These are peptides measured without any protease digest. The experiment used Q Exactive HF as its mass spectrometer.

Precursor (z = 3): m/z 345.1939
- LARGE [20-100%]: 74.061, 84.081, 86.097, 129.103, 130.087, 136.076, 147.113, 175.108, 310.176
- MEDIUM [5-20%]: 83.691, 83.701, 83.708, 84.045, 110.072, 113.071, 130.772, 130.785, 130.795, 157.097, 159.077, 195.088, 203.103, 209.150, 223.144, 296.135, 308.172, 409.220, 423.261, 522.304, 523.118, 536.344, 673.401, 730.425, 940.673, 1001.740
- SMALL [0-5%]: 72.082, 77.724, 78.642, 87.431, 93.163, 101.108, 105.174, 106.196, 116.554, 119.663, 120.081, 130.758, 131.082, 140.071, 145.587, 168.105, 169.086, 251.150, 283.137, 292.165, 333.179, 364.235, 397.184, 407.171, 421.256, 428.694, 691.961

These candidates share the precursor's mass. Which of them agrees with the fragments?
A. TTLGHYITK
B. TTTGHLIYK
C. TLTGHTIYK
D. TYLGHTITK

B - TTTGHLIYK. The b and y ion matches total 3 for A, 8 for B, 4 for C and 2 for D.

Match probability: 99%
Fragment annotation: 74.06 y(1)^2; 84.08 imm(K-17); 86.10 imm(L/I); 101.11 imm(K); 110.07 imm(H); 129.10 y(1)-18; 130.09 y(1)-17; 131.08 int. TG-28; 136.08 imm(Y); 147.11 y(1); 159.08 int. TG; 175.11 a(2); 195.09 int. GH; 203.10 b(2); 251.15 int. HL; 292.17 y(2)-18; 296.14 int. TGH; 308.17 int. GHL; 310.18 y(2); 364.24 int. HLI; 397.18 int. TTGH; 409.22 int. TGHL; 421.26 int. GHLI; 423.26 y(3); 536.34 y(4); 673.40 y(5); 730.43 y(6)